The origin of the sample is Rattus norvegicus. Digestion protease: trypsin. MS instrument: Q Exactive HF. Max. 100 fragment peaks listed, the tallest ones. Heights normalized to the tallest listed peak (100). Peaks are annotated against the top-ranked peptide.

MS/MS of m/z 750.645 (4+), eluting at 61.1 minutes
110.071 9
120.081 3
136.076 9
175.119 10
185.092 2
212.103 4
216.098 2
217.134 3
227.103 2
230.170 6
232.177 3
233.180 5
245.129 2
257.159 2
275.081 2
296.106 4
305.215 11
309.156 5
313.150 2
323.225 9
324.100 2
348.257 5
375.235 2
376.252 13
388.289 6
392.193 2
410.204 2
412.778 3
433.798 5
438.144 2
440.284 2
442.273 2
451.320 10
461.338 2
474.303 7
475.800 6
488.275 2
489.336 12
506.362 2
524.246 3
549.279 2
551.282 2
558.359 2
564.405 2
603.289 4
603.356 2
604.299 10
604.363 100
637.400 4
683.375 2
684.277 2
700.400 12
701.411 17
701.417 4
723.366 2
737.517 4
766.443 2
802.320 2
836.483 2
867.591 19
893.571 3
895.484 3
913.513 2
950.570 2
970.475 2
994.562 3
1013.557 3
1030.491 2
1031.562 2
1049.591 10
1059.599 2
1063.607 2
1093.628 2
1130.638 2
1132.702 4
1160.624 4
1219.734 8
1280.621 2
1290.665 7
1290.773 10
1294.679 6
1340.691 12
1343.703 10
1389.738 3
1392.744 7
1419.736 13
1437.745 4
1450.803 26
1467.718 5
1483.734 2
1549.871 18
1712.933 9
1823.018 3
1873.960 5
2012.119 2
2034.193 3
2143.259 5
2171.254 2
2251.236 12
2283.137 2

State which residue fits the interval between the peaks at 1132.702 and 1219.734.
The spacing of 87.032 matches serine (S), whose residue mass is 87.032.

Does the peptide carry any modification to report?
Yes, the peptide has a TMTpro tag on the N-terminus, carbamidomethylation on C9, carbamidomethylation on C12 and a TMTpro tag on K15.

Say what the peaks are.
[(136.076, "Y immonium"), (175.119, "y(1)"), (212.103, "int. PN"), (216.098, "int. NT"), (227.103, "int. PE"), (257.159, "y(2)-NH3"), (275.081, "int. NC(+57.02)"), (296.106, "int. C(+57.02)Y-CO"), (305.215, "tag ion"), (309.156, "int. PPN"), (313.150, "int. PNT"), (324.100, "int. C(+57.02)Y"), (348.257, "a(1)"), (375.235, "y(3)"), (376.252, "b(1)"), (410.204, "int. PPNT"), (438.144, "int. NC(+57.02)Y"), (461.338, "a(2)"), (474.303, "y(4)"), (489.336, "b(2)"), (524.246, "int. PPNTN"), (604.363, "b(3)"), (683.375, "y(6)-NH3"), (684.277, "int. PPNTNC(+57.02)"), (700.400, "y(6)"), (701.417, "b(4)"), (895.484, "b(6)-NH3"), (1013.557, "b(7)"), (1132.702, "y(7)"), (1219.734, "y(8)"), (1290.773, "y(9)"), (1450.803, "y(10)"), (1549.871, "y(11)"), (1712.933, "y(12)"), (2283.137, "b(15)-NH3")]

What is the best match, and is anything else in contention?
#1 (+304.21)-ALDPPNTNC(+57.02)YVC(+57.02)ASK(+304.21)PEVTVR | 99%

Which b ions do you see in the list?
b1, b2, b3, b4 and b7.

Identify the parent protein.
SUMO-activating enzyme subunit 2 (Uba2, B1WC32), residues 432 to 452.

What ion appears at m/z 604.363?
The signal at m/z 604.363 corresponds to b(3), namely the first 3 residues (ALD), charge 1+.

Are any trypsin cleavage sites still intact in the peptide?
Zero.